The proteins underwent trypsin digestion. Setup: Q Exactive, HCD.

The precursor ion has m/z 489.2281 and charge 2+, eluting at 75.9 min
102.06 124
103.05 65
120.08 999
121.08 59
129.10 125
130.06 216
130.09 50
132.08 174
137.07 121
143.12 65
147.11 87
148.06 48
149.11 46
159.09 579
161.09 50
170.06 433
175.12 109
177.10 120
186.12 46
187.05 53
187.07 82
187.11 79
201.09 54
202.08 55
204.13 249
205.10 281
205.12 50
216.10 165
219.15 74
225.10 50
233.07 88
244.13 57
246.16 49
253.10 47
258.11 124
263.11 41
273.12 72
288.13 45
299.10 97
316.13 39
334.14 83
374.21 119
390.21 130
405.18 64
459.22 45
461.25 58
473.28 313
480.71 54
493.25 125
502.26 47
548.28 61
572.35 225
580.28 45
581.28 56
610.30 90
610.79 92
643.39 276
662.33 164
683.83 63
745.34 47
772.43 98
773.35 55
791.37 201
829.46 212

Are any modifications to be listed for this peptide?
No, there is none to report.

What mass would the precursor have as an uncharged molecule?
The expression (m/z − 1.00728) × 2 evaluates to 976.442 Da.

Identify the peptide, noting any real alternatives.
WENSAWGK [near certain]

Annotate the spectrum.
147.11 y1
204.13 y2
390.21 y3
461.25 y4
548.28 y5
662.33 y6
791.37 y7
316.13 b2
129.10 y1-H2O
130.09 y1-NH3
186.12 y2-H2O
187.11 y2-NH3
288.13 a2
480.71 precursor-NH3++
273.12 int NSA
102.06 E immonium
159.09 W immonium

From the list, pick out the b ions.
b2.

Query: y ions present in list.
y1, y2, y3, y4, y5, y6 and y7.

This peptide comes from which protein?
Large ribosomal subunit protein eL14 domain-containing protein (LOC112292808, A9SJ11), residues 84 to 91.

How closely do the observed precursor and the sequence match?
Calc. m/z 489.2274, error +1.4 ppm.